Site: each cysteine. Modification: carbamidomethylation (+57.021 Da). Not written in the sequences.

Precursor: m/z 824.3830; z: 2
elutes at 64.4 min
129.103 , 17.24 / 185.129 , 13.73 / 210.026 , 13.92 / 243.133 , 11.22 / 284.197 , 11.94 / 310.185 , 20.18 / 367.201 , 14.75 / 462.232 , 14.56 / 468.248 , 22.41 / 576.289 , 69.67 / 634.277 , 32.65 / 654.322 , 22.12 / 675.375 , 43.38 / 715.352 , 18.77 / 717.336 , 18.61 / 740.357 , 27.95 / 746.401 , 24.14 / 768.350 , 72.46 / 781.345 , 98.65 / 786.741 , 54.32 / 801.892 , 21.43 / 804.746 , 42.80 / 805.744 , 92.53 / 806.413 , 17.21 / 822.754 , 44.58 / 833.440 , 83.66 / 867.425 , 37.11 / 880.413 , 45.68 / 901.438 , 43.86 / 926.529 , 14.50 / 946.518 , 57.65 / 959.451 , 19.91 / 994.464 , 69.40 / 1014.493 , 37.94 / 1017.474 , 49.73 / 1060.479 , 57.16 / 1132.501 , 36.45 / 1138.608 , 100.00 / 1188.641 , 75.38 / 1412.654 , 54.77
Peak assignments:
y4	462.23
y6 +GD	634.28
y7 +F	781.35
y8 +V	880.41
y9 +H	1017.47
y10 +D	1132.50
y13²⁺ +TSL	717.34
b7	768.35
b8 +V	867.43
b9 +F	1014.49
y1-H2O	129.10
a7	740.36
Leading candidate: VDTSLDHVFGDNSNK (confidence 0.99)
Mods: none | Formula: C69H106N20O27 | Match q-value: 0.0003 | Measured neutral mass: 1646.751 Da | Stretches of unproven order: V1-D2, T3-L5, G10-D11, N12-K15

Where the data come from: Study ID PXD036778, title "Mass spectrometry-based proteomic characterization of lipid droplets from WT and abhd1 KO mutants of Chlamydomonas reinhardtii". Derived from Chlamydomonas reinhardtii. Lipid droplets isolated by sucrose gradient flotation from French-press lysed N-starved cells, detergent and salt washed, trypsin digested, nanoLC-MS/MS on Q Exactive HF, label-free. The sample: material: isolated lipid droplets; treatment: nitrogen starvation; genotype: abhd1-1 knockout. Digestion was done with trypsin. The measurements were made on Q Exactive HF.